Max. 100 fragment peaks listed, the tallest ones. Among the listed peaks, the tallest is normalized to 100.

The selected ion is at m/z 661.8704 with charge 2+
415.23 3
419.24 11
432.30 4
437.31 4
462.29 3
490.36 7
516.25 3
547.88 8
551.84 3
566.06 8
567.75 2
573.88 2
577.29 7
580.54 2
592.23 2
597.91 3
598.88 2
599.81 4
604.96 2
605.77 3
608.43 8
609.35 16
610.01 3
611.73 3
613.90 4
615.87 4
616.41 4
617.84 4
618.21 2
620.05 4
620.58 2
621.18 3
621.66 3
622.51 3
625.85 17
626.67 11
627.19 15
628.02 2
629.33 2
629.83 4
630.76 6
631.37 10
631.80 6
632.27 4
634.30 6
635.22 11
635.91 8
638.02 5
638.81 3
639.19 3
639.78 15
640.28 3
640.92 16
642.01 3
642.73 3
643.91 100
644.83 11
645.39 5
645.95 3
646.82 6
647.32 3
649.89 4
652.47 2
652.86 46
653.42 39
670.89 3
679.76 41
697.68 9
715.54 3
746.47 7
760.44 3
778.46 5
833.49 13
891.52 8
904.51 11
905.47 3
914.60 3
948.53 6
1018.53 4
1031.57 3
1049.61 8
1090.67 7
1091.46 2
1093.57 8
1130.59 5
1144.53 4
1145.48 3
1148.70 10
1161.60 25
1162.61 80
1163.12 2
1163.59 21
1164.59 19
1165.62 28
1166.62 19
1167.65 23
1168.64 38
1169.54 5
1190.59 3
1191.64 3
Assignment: [TMTpro]-NASGGSLGTVR (99%)
Modified residues: a TMTpro tag on the N-terminus; Chemical formula: C48[13C]7H96N16[15N]2O19; Precursor mass error: -0.9 ppm; Species: Streptomyces formicae; Peptide ends: one end was not made by the enzyme; Residues the ladder does not order: G5-S6
Peak labels:
* 432.30 = y_4
* 746.47 = y_8
* 833.49 = y_9
* 904.51 = y_10
* 419.24 = b_1
* 490.36 = b_2
* 577.29 = b_3
* 634.30 = b_4
* 778.46 = b_6
* 891.52 = b_7
* 948.53 = b_8
* 1049.61 = b_9
* 1148.70 = b_10
* 616.41 = b_4-H2O
* 760.44 = b_6-H2O
* 1031.57 = b_9-H2O
* 1130.59 = b_10-H2O
* 462.29 = a_2
* 652.86 = p-H2O++
* 905.47 = y_10 isotope

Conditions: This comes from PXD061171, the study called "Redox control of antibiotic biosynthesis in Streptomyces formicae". Species: Streptomyces formicae. Conditions of this sample: material: whole-cell biomass; medium: SFM agar; time: 5 days growth. Digested with trypsin. How were the spectra acquired? On Orbitrap Eclipse, using CID. Fragment masses are of low resolution, good to about 0.5 m/z.